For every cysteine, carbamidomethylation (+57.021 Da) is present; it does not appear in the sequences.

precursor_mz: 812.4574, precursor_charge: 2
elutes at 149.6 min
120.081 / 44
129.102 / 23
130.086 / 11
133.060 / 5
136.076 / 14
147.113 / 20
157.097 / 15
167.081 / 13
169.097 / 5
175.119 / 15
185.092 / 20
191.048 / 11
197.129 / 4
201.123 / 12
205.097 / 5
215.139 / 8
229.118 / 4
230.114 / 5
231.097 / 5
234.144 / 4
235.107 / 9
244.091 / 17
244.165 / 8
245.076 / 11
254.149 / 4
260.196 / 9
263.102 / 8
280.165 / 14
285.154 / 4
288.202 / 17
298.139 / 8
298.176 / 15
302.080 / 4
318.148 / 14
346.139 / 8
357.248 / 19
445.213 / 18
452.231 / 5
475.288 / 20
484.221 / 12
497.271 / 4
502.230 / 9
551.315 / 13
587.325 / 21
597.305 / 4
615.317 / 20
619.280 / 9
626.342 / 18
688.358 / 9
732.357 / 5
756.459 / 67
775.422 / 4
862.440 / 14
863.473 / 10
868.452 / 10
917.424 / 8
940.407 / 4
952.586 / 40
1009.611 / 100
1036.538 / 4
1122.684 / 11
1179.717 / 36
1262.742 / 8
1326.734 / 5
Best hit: PSIM[Oxidation]GIGPVPAISGALK [almost certain, 99%]
Chemical formula: C73H126N18O21S; Calculated monoisotopic mass: 1622.9066 Da; Precursor mass error: -3.9 ppm; Share of listed intensity explained: 65%; Backbone bonds with an ion: 11 of 16; Protein's organism: Homo sapiens; Measured neutral mass: 1622.900 Da; Order not fixed by the main ion series: P1-S2, P8-V9, P10-A11, S13-A15
Annotation:
y(1)-H2O+: 129.102
y(1)-NH3+: 130.086
y(1)+: 147.113
a(2)+: 157.097
b(2)-H2O+: 167.081
int PA: 169.097
b(2)+: 185.092
int PV: 197.129
int SI: 201.123
int GPV: 254.149
y(2)+: 260.196
b(3)-H2O+: 280.165
b(3)+: 298.176
int IM[Oxidation]G: 318.148
b(4)+: 445.213
y(5)+: 475.288
b(5)-H2O+: 484.221
int PAISGA: 497.271
b(5)+: 502.230
b(6)-CH4SO+: 551.315
a(6)+: 587.325
b(6)-H2O+: 597.305
b(6)+: 615.317
y(8)+: 756.459
b(9)+: 868.452
y(10)+: 952.586
y(11)+: 1009.611
b(11)+: 1036.538
y(12)+: 1122.684
y(13)+: 1179.717
y(14)-CH4SO+: 1262.742
y(14)+: 1326.734

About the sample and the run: Organism of origin: Homo sapiens. Conditions of this sample: run type: fraction series; strain: HEK293; material: cells; dose: 250 µg peptide; fraction: 01. Fragmentation: HCD.